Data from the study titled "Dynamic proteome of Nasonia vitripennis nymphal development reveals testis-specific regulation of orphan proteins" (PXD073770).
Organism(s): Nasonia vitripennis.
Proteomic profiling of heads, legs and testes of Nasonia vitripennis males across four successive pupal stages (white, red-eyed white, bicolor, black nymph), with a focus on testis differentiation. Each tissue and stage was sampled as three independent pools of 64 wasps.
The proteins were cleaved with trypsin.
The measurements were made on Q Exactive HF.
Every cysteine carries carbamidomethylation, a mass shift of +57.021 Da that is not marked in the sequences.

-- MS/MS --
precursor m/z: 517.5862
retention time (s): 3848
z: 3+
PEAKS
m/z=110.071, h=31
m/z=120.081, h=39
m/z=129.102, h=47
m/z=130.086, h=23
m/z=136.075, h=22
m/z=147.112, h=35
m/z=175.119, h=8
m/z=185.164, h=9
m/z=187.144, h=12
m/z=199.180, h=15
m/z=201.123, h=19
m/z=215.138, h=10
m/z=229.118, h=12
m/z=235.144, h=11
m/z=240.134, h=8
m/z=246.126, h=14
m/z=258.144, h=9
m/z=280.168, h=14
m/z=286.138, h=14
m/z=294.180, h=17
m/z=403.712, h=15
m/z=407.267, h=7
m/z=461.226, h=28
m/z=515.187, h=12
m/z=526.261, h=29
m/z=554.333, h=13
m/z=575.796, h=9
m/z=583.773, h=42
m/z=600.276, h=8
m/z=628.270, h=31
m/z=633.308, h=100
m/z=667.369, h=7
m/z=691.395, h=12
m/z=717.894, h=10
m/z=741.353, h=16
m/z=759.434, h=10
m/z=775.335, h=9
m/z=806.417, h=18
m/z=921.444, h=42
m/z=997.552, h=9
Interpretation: DGIVDETFDLRRD
P(correct): 90%
Next best: none in contention
Mods: none | Monoisotopic mass: 1549.7372 Da | Mass error: -0.3 ppm | Bonds covered: 4 of 12 | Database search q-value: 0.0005 | Source protein: Proteasome subunit beta type-1 (100121041, A0A7M7GFD8) | Location: 224-236 | Protein's organism: Nasonia vitripennis | Observed mass: 1549.737 Da | Residues the ladder does not order: D1-I3, E6-D9, L10-D13
Marked peaks:
- 633.308: y10++
- 583.773: y9++
- 120.081: Imm-F
- 526.261: y8++
- 286.138: b3
- 280.168: y4++
- 258.144: a3